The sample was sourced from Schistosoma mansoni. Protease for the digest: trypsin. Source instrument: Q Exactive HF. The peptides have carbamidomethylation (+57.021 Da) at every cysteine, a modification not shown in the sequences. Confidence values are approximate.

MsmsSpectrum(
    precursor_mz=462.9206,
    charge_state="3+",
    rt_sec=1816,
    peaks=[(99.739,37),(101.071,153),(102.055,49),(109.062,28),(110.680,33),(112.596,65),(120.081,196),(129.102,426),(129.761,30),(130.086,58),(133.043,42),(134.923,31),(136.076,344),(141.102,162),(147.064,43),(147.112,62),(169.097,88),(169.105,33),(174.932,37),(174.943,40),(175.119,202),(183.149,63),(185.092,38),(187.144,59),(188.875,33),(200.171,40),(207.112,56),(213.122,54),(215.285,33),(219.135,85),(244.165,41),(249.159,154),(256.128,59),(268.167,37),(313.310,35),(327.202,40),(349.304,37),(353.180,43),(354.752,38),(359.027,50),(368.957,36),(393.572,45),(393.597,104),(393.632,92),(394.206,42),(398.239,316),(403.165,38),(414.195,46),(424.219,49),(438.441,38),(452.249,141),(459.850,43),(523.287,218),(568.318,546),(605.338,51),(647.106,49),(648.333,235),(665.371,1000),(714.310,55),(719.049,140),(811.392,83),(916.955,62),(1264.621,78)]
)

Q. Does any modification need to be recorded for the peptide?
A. Modifications to report: none.

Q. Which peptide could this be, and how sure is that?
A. APPSAVAQPPAQPR 99%

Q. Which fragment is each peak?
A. {"y6": 665.371, "y5": 568.318, "b6": 523.287, "y1": 175.119, "a2": 141.102, "immonium Q": 101.071, "int. PPSAV": 452.249, "b2": 169.097, "int. PSA": 256.128, "b5": 424.219, "b4": 353.180, "int. AQPP": 394.206}

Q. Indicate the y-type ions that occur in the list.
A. y1, y5 and y6.

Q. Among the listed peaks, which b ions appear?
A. b2, b4, b5 and b6.

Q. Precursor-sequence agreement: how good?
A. From the calculated m/z, 462.9211, an error of -1.1 ppm follows.

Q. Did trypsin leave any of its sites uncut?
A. No missed sites.